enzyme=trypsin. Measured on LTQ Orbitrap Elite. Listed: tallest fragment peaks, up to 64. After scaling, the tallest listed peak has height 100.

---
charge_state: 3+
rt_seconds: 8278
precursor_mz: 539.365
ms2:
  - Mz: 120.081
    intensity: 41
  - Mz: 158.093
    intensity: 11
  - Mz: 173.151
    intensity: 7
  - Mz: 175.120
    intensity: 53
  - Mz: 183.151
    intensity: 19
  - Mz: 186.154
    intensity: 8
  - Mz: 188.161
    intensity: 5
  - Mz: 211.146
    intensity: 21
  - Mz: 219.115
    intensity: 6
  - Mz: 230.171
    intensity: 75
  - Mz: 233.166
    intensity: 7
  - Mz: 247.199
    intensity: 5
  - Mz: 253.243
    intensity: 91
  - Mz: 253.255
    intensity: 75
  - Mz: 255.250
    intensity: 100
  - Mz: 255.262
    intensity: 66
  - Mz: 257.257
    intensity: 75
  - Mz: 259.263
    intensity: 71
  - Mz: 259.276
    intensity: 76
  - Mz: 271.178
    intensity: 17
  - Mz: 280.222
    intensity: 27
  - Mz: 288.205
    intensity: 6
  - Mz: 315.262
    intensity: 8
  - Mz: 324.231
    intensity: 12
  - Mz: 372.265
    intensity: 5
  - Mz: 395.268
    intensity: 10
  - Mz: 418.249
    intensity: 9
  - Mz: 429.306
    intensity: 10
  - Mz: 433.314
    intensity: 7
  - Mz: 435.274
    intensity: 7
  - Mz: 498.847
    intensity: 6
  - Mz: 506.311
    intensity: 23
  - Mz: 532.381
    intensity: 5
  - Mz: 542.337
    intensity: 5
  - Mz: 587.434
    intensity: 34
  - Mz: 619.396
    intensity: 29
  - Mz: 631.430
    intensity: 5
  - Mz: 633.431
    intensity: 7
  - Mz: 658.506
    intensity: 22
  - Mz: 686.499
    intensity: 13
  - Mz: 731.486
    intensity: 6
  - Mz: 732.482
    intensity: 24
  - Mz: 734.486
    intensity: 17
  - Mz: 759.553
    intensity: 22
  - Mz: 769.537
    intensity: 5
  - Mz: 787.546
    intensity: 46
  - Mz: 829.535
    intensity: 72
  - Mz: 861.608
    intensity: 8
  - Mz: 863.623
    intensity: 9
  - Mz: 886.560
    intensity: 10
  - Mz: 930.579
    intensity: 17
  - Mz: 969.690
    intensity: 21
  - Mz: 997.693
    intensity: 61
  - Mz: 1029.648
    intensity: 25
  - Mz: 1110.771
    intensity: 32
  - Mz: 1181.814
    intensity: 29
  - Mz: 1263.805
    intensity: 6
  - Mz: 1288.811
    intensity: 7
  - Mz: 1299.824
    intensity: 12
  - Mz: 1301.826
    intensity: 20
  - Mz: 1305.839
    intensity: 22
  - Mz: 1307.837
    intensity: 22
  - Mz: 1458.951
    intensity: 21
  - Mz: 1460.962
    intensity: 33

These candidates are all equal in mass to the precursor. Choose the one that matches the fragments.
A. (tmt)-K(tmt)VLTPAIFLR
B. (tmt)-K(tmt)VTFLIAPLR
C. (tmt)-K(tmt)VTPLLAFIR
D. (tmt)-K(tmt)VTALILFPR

Option C.

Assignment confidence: 0.99
Fragment matches: y1 = 175.12, y2 = 288.21, y3 = 435.27, y4 = 506.31, y5 = 619.40, y6 = 732.48, y7 = 829.54, y8 = 930.58, y9 = 1029.65, b1 = 587.43, b2 = 686.50, b3 = 787.55, b5 = 997.69, b6 = 1110.77, b7 = 1181.81, y1-17 = 158.09, y2-17 = 271.18, y3-17 = 418.25, b3-18 = 769.54, a2 = 658.51, a3 = 759.55, a5 = 969.69, int(PLL) = 324.23, int(PLLA) = 395.27, int(PLLAF) = 542.34, imm. F = 120.08, tag ion = 230.17